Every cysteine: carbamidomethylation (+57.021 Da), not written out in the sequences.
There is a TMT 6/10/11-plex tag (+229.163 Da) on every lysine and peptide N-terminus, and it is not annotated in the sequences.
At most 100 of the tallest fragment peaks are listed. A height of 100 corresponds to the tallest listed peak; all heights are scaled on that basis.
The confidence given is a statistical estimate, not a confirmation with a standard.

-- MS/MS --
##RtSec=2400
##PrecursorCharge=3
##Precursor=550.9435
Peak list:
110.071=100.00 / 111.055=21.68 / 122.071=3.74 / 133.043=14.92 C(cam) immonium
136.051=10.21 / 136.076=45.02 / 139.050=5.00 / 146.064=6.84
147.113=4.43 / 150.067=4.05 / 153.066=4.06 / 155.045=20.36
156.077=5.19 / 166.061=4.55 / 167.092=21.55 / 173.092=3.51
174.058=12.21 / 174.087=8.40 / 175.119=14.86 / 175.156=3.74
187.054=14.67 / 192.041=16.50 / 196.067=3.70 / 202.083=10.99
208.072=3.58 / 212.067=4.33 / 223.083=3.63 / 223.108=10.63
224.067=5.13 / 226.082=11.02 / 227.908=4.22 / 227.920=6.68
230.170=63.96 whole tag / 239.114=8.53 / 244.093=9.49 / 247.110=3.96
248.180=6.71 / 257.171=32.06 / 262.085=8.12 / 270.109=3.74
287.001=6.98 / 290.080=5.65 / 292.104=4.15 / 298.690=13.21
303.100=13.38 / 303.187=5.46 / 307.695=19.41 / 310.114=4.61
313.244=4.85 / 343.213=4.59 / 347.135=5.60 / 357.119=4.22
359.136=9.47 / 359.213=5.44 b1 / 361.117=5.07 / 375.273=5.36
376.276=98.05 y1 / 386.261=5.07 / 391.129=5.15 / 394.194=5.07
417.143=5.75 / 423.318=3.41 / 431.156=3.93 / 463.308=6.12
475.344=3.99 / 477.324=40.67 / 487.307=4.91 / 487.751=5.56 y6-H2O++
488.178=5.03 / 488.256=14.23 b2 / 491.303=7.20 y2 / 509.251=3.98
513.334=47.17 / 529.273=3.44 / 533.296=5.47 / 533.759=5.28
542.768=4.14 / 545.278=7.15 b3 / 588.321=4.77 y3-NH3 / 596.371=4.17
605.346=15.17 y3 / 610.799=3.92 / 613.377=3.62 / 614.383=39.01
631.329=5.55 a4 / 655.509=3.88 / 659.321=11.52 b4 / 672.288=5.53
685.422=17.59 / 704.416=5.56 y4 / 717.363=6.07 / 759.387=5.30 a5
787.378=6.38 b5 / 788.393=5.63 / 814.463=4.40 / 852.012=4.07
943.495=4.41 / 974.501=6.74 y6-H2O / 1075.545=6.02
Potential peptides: {"EEGNQCVNDK": 0.99}
Modifications: only the fixed ones
Intensity explained: 25%
Source protein: Sperm-associated antigen 1 (SPAG1, Q07617)
Taxon: Homo sapiens
Precursor neutral mass: 1649.809 Da
Order taken from the database: none

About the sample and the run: Organism of origin: Homo sapiens. Proteolysis: trypsin. The method of fragmentation was HCD.